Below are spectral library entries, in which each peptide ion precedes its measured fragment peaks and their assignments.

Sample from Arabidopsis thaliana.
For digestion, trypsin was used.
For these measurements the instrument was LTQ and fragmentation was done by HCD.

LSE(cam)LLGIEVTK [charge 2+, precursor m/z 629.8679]
[120.081,33]
[127.086,20]
[129.102,100] y1-H2O
[130.065,9]
[130.086,13] y1-NH3
[136.075,30]
[141.065,8]
[141.102,11]
[143.117,30]
[147.112,27] y1
[155.118,14]
[158.092,8]
[159.076,66]
[159.091,28]
[171.112,11]
[173.128,24] a2
[175.119,28]
[177.102,11]
[183.149,13]
[185.164,13]
[186.124,7]
[197.128,10]
[199.180,11]
[200.138,9]
[201.122,24] b2
[211.144,8]
[212.102,8]
[215.138,7]
[224.739,10]
[224.765,14]
[227.175,8]
[230.112,22]
[242.185,53]
[244.129,20]
[244.164,27]
[246.107,9]
[248.159,15] y2
[256.201,12]
[270.181,11]
[272.126,7]
[272.158,8]
[274.100,21]
[284.195,9] int. LLG
[285.195,9]
[300.155,15] int. GIE
[347.228,16] y3
[369.174,51] b3-H2O
[387.185,26] b3
[413.239,9] int. E(cam)LL
[476.268,21] y4
[500.269,8] b4
[646.374,50] y6
[689.318,10]
[759.459,46] y7
[817.391,9]
[872.542,43] y8
[923.570,8]
[974.463,8]
[989.490,34]
[1045.488,8]
[1048.571,9]
[1058.594,9] y9
[1105.595,11]
[1145.627,13] y10
Est. probability: 0.90

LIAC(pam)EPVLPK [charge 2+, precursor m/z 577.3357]
[120.080,54]
[127.086,6]
[129.102,57] y1-H2O
[130.064,12]
[130.086,16] y1-NH3
[136.075,33]
[141.102,10]
[143.117,61]
[147.058,13]
[147.112,30] y1
[154.049,6]
[157.133,6]
[159.076,6]
[159.091,12]
[167.093,9]
[169.096,6]
[169.133,10]
[171.076,7]
[171.112,8]
[173.128,16]
[175.118,28]
[183.148,9]
[186.123,16]
[187.143,6]
[197.128,10]
[197.163,6]
[199.179,100] a2
[200.138,6]
[201.122,17]
[204.133,8]
[207.111,8]
[211.143,6]
[215.138,6]
[218.096,8]
[226.154,8] y2-H2O
[227.174,37] b2
[228.133,6]
[235.074,10]
[239.092,7]
[242.185,34]
[244.164,47] y2
[246.089,9]
[246.180,7]
[260.142,11]
[260.193,6]
[270.106,9]
[304.093,8]
[310.212,11] int. PVL
[355.069,17]
[357.249,10] y3
[375.133,9] int. AC(pam)E
[440.278,22]
[509.237,7]
[535.286,9]
[553.369,29] y5
[571.248,12]
[613.295,6]
[658.350,16]
[682.414,9] y6
[684.331,15]
[856.454,15] y7
[868.414,6]
[883.431,19]
[927.492,52] y8
Est. probability: 0.90